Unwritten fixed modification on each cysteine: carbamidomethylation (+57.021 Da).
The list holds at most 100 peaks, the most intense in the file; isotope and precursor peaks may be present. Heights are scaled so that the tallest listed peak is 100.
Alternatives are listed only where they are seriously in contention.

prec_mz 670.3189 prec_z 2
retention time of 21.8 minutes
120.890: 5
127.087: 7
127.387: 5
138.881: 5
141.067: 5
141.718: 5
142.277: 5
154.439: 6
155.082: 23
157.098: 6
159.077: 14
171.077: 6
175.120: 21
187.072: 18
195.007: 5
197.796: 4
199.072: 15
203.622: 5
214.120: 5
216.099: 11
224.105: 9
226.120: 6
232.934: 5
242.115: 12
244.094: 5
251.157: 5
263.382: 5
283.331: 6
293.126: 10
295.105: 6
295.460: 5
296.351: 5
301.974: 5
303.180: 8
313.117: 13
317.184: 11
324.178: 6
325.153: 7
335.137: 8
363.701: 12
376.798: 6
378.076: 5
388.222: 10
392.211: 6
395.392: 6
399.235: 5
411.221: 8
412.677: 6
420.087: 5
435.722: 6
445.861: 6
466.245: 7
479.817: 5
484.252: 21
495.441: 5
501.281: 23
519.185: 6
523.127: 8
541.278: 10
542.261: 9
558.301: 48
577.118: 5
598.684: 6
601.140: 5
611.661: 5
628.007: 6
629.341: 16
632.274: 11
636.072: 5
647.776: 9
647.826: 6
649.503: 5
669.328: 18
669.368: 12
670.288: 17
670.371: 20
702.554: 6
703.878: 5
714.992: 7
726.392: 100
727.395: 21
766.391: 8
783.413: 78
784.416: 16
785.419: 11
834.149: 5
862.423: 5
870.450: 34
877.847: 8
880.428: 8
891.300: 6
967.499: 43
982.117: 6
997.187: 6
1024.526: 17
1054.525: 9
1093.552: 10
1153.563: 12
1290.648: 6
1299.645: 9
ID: (ac)-GESGPSGPAGPTGAR - confident
Molecular formula: C54H86N18O22
Theoretical neutral mass: 1338.6164 Da
Mass error: +5.1 ppm
Intensity explained: 52%
Bonds covered: 10 of 14
Protein match: Collagen alpha-1(I) chain (COL1A1, P02452)
Position in protein: 782-796
Observed mass: 1338.623 Da
Residues the ladder does not order: G1-S3, P11-T12, G13-A14
Peaks accounted for:
726.392	y8
783.413	y9
558.301	y6
967.499	y11
870.450	y10
501.281	y5
155.082	int GP
727.395	y8 isotope
175.120	y1
484.252	y11^2+
1024.526	y12
784.416	y9 isotope
629.341	y7
159.077	int TG
242.115	int SGP
363.701	y8^2+
785.419	y9 2nd isotope
541.278	y6-NH3
1093.552	y13-H2O
224.105	int SGP-H2O
303.180	y3
766.391	y9-NH3
127.087	int GP-CO
392.211	y9^2+
226.120	int GPA
435.722	y10^2+
141.067	int TG-H2O

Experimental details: Organism of origin: Homo sapiens. Conditions of this sample: clinical group: histologically normal; time: adult; material: esophagus; extract: basic reversed-phase peptide fractionation; method: basic reversed-phase fractionation, LTQ Orbitrap Elite; fraction: 03. Proteins were subjected to digestion with trypsin. Peptides were fragmented with HCD.